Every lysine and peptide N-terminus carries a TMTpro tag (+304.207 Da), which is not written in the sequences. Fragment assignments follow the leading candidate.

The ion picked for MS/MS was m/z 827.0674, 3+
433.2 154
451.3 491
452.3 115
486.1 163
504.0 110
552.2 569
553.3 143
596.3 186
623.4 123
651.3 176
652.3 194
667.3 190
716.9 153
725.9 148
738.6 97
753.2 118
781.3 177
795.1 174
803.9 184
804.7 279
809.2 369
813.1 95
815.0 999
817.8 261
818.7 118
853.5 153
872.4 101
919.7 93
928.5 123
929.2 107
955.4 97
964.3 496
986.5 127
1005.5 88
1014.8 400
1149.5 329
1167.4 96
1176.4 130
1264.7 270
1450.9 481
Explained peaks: 451.3: y1 | 552.2: y2 | 623.4: y3 | 738.6: y4 | 853.5: y5 | 652.3: y8(2+) | 716.9: y9(2+) | 1176.4: b9 | 964.3: b15(2+) | 1014.8: b16(2+) | 433.2: y1-H2O | 986.5: y15-H2O(2+) | 804.7: b12-H2O(2+) | 955.4: b15-H2O(2+) | 929.2: b14(2+) or y14-H2O(2+) | 452.3: y1+i | 553.3: y2+i
Assignment: ANDNGVDGEWTYDDATK (90%)
Modifications: only the fixed ones
Chemical formula: C94[13C]14H161N23[15N]4O39
Theoretical neutral mass: 2478.1796 Da
Error: +0.3 ppm
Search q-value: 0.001
Neutral mass: 2478.180 Da
Residues the ladder does not order: A1-G8, W10-Y12

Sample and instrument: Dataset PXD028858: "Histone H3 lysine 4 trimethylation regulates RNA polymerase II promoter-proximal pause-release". Organism: Mus musculus. Sample details: strain: E14 embryonic stem cells, DPY30-mAID; material: cells; extract: immunoprecipitate; mixed conditions: vehicle (DMSO) 0 h and auxin 8 h; anti-RNA polymerase II and IgG control pull-downs. Protein digestion was performed with trypsin. Spectra were acquired by CID fragmentation; the instrument was Orbitrap Fusion Lumos. Fragment masses are of low resolution, good to about 0.5 m/z.